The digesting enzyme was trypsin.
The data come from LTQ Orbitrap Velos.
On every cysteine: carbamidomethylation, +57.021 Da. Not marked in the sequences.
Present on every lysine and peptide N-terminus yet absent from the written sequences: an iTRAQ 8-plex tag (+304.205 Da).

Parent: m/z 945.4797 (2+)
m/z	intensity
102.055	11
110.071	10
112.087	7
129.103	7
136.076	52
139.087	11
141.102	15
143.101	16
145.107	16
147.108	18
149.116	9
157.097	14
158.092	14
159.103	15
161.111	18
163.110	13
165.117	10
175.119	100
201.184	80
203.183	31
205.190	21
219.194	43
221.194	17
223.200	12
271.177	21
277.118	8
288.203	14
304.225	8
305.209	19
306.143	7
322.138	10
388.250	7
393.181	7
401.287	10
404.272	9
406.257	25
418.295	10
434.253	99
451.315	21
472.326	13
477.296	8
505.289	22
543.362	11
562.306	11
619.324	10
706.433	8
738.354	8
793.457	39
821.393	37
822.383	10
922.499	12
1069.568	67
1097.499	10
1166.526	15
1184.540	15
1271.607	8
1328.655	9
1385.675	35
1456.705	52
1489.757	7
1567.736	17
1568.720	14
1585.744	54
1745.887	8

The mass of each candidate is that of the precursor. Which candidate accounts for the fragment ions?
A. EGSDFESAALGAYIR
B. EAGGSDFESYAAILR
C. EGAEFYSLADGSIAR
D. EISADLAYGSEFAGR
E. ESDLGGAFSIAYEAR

Final answer: B, EAGGSDFESYAAILR. A count of matched b and y ions gives 4 for A, 20 for B, 5 for C, 3 for D and 3 for E.

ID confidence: 0.99
Annotation:
m/z 175.119: y1
m/z 288.203: y2
m/z 401.287: y3
m/z 472.326: y4
m/z 543.362: y5
m/z 706.433: y6
m/z 793.457: y7
m/z 922.499: y8
m/z 1069.568: y9
m/z 1271.607: y11
m/z 1328.655: y12
m/z 1385.675: y13
m/z 1456.705: y14
m/z 434.253: b1
m/z 505.289: b2
m/z 562.306: b3
m/z 619.324: b4
m/z 821.393: b6
m/z 1097.499: b8
m/z 1184.540: b9
m/z 158.092: y1-NH3
m/z 271.177: y2-NH3
m/z 1166.526: b9-H2O
m/z 406.257: a1
m/z 477.296: a2
m/z 277.118: int FE
m/z 306.143: int YAA
m/z 322.138: int SYA
m/z 102.055: immonium E
m/z 112.087: immonium R-NH3
m/z 136.076: immonium Y